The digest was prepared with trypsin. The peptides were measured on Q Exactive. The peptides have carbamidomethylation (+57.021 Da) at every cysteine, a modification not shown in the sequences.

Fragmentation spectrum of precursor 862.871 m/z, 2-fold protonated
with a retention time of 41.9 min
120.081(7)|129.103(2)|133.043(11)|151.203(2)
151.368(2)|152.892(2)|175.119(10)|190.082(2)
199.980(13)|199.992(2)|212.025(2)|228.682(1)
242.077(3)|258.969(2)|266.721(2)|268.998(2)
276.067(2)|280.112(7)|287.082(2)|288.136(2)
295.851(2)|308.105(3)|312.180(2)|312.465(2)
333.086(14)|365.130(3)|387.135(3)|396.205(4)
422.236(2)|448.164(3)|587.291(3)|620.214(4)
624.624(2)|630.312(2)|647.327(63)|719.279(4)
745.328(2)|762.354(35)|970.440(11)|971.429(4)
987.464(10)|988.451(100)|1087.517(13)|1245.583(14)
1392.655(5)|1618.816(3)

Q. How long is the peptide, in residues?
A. 15 residues long.

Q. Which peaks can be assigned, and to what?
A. {"175.119": "y1", "312.180": "y2", "647.327": "y5", "762.354": "y6", "988.451": "y8", "1087.517": "y9", "1245.583": "y11", "1392.655": "y12", "333.086": "b3", "745.328": "y6-NH3", "970.440": "y8-H2O", "971.429": "y8-NH3", "620.214": "b6-H2O", "719.279": "b7-H2O", "276.067": "int DC", "280.112": "int CF-CO", "308.105": "int CF", "365.130": "int CFG", "120.081": "F immonium", "133.043": "C(cam) immonium"}

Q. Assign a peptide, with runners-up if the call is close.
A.
1. GDCFGTVPEN[+0.9840]SFTHR - almost certain, 98%

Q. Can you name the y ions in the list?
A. y1, y2, y5, y6, y8, y9, y11 and y12.